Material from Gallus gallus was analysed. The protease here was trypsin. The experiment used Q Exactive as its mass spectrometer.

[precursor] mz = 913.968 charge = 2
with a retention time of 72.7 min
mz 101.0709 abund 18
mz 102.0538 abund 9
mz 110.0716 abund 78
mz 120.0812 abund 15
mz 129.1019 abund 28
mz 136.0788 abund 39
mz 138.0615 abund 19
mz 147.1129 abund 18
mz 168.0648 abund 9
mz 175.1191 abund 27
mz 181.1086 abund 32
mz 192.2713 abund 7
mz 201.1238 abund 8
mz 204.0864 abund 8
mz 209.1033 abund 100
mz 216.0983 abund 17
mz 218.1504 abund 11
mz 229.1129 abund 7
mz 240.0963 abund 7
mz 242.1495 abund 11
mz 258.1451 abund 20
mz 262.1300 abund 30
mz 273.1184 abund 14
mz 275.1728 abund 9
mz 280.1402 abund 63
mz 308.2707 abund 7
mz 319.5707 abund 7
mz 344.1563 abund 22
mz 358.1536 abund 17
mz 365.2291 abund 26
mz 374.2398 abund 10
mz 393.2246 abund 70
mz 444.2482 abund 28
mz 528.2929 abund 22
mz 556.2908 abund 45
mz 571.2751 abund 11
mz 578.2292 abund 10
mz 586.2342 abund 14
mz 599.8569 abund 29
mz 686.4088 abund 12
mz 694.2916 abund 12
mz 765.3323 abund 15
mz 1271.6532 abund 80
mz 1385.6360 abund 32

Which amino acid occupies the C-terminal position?
K (lysine).

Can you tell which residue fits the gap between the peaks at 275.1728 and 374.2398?
The gap comes to 99.0670. The residue that fits is valine (V), residue mass 99.0684.

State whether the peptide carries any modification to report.
No modification to report.

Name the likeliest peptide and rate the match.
{"HAAIYPTEEELQAVQK": "very high"}

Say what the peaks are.
101.0709 [imm. Q], 102.0538 [imm. E], 110.0716 [imm. H], 129.1019 [y1-H2O+], 147.1129 [y1+], 181.1086 [a2+], 209.1033 [b2+], 242.1495 [internal-LQ], 258.1451 [y2-NH3+], 262.1300 [b3-H2O+], 275.1728 [y2+], 280.1402 [b3+], 365.2291 [a4+], 374.2398 [y3+], 393.2246 [b4+], 528.2929 [a5+], 556.2908 [b5+], 586.2342 [internal-PTEEE], 1271.6532 [y11+]